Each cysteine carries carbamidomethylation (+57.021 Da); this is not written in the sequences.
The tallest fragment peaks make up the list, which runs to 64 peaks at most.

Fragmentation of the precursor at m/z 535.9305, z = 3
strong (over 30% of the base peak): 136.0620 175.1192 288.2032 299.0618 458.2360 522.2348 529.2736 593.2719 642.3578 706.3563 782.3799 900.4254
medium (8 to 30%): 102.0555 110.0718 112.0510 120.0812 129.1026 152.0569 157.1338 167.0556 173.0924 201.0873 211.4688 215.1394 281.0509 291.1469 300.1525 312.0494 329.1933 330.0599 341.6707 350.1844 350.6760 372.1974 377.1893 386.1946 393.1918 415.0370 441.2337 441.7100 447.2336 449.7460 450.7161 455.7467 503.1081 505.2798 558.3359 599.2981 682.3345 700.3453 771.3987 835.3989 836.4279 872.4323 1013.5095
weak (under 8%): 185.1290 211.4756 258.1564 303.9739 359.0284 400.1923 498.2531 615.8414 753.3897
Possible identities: {"TPRPM(ox)TAELAEAM(ox)R": "near certain, 99%"}
Monoisotopic mass: 1604.7651 Da
Mass error: +2.9 ppm
Explained intensity: 52%
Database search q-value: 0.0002
Protein match: Contactin-associated protein 1 (Cntnap1, O54991)
Protein positions: 1228-1241
Taxon: Mus musculus
Observed mass: 1604.770 Da
Stretches of unproven order: T1-M5, A12-M13
What each peak is: 593.2719 [y5]; 900.4254 [b8]; 529.2736 [y5-CH4SO]; 522.2348 [y4]; 642.3578 [y6-CH4SO]; 458.2360 [y4-CH4SO]; 175.1192 [y1]; 706.3563 [y6]; 393.1918 [y3]; 835.3989 [y7]; 350.6760 [b6 2+]; 771.3987 [y7-CH4SO]; 700.3453 [b6]; 341.6707 [b6-H2O 2+]; 450.7161 [b8 2+]; 102.0555 [imm(E)]; 329.1933 [y3-CH4SO]; 377.1893 [b7-H2O 2+]; 599.2981 [b5]; 300.1525 [b5 2+]; 682.3345 [b6-H2O]; 836.4279 [b8-CH4SO]; 386.1946 [b7 2+]; 1013.5095 [b9]; 441.7100 [b8-H2O 2+]; 291.1469 [b5-H2O 2+]; 872.4323 [a8]; 498.2531 [b9-H2O 2+]; 258.1564 [y2-CH4SO]

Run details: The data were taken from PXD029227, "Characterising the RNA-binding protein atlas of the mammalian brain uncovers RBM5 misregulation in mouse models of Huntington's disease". Organism of origin: Mus musculus. Conditions of this sample: material: brain hemisphere dissociated cells; genotype: wild type (R6/2 littermate); treatment: UV cross-linked (254 nm); extract: oligo(dT) pull-down of RNA-bound peptides; method: Q Exactive HF, C18 nanoLC, DDA. Proteolysis: trypsin. Fragmentation used: HCD.